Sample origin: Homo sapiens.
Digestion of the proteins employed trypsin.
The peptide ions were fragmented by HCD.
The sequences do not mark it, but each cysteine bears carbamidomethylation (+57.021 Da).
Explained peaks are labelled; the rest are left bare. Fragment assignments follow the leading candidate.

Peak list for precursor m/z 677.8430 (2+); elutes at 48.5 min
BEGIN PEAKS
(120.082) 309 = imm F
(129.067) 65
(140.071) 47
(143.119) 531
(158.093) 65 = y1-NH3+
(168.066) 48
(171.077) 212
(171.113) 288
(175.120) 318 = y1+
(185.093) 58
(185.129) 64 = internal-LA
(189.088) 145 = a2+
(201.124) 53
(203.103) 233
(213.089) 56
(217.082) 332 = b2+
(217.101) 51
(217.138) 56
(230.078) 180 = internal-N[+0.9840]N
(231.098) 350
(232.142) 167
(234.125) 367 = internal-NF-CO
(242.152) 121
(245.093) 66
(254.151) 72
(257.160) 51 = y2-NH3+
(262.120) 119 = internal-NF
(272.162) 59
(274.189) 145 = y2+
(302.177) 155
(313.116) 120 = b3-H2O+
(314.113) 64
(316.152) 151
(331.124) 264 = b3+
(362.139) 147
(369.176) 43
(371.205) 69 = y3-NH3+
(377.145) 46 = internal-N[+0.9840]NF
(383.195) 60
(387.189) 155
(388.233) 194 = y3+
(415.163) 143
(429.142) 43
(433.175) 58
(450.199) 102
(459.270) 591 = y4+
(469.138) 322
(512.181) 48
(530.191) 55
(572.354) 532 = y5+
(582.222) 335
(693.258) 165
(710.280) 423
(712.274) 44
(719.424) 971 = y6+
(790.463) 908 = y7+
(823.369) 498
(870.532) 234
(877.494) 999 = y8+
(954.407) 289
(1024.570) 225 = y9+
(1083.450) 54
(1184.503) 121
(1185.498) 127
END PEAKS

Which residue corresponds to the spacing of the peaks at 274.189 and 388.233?
The gap amounts to 114.044; the matching residue is asparagine (N) at residue mass 114.043.

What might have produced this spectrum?
  TN[+0.9840]NFSAFLANVR (confidence 99%)

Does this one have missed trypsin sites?
No missed sites.

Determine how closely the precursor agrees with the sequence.
Theoretical m/z 677.8411; mass error +2.8 ppm.

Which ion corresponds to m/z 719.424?
Identity of m/z 719.424: y6+ - the last 6 residues (FLANVR), charge 1+.

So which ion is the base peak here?
The signal at m/z 877.494 corresponds to y8+, namely the last 8 residues (SAFLANVR), charge 1+.